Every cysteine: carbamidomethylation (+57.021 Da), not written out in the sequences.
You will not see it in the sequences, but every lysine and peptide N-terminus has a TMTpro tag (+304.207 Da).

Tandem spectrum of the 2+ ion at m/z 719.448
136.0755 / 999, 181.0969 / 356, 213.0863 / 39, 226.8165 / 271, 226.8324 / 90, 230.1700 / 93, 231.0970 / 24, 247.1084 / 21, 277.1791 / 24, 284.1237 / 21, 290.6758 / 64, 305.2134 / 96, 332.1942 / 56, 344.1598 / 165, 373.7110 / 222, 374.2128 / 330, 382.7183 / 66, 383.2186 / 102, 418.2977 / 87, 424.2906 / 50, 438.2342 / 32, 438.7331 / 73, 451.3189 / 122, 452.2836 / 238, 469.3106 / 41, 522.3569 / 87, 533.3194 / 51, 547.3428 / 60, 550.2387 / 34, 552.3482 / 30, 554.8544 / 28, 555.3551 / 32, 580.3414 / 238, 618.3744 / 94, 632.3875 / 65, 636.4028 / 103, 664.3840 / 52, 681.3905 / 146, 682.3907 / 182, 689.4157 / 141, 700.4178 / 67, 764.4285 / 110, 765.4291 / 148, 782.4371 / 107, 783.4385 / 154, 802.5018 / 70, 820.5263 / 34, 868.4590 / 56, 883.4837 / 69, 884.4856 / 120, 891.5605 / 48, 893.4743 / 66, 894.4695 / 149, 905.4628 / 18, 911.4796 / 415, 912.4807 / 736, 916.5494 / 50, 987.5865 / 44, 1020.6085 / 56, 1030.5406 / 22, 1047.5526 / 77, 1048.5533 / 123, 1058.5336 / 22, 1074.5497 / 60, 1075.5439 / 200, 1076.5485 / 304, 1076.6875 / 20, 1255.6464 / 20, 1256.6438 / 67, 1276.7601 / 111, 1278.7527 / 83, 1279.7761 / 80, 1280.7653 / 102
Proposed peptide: LEAAINAK
How sure: 0.90
Modifications: only the fixed ones
Calculated monoisotopic mass: 1436.8848 Da
Intensity explained: 12%
Bond coverage: 7 of 7
From protein: Aspartate aminotransferase (aspC, Q6MQ59)
Organism: Bdellovibrio bacteriovorus
Order not fixed by the main ion series: none
Annotated peaks:
m/z 451.3189: y1
m/z 522.3569: y2
m/z 636.4028: y3
m/z 820.5263: y5
m/z 891.5605: y6
m/z 1020.6085: y7
m/z 418.2977: b1
m/z 547.3428: b2
m/z 618.3744: b3
m/z 689.4157: b4
m/z 802.5018: b5
m/z 916.5494: b6
m/z 987.5865: b7
m/z 305.2134: intact tag

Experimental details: The material is from Bdellovibrio bacteriovorus HD100. Sample details: strain: HD100 and K-12 MG1655; material: cell pellet; genotype: wild type; medium: Ca/HEPES buffer. The protease used was trypsin. Spectrometer: Orbitrap Fusion Lumos.